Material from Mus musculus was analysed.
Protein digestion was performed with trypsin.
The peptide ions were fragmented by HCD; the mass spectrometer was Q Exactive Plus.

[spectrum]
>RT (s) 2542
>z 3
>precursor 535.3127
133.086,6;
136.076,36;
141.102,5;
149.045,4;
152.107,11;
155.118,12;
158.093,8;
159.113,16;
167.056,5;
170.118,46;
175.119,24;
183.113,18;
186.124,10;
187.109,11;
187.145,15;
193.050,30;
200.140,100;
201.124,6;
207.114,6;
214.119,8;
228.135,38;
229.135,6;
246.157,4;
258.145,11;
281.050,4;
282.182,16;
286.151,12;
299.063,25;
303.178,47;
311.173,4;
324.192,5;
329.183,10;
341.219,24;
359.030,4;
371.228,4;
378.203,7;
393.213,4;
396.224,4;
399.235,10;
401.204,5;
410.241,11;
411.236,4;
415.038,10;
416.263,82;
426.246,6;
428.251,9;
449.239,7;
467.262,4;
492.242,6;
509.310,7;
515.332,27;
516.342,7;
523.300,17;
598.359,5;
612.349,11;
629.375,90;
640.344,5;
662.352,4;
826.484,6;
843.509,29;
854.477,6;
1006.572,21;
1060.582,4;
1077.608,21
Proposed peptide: NLLSVAYK(+86.04)NVIGAR - 90%
Chemical formula: C72H122N20O21
Calculated mass: 1602.9093 Da
Intensity explained: 72%
Cleavages seen: 12 of 13
Species: Mus musculus
Precursor neutral mass: 1602.916 Da
Order not shown by the fragments: N1-L2
Interpreted peaks: 200.140 = a2, 629.375 = y6, 416.263 = y4, 303.178 = y3, 228.135 = b2, 136.076 = imm(Y), 843.509 = y7, 515.332 = y5, 175.119 = y1, 341.219 = b3, 1077.608 = y9, 1006.572 = y8, 183.113 = internal LS-H2O, 159.113 = internal SV-CO, 286.151 = y3-NH3, 410.241 = b4-H2O, 612.349 = y6-NH3, 258.145 = internal SVA, 187.109 = internal SV, 399.235 = y4-NH3, 186.124 = internal NV-CO, 329.183 = internal K(+86.04)N, 428.251 = b4, 214.119 = internal NV, 158.093 = y1-NH3, 449.239 = internal AYK(+86.04), 509.310 = b5-H2O, 378.203 = internal YK(+86.04), 201.124 = internal LS, 826.484 = y7-NH3, 598.359 = b6, 324.192 = b3-NH3, 1060.582 = y9-NH3, 246.157 = y2, 371.228 = internal LSVA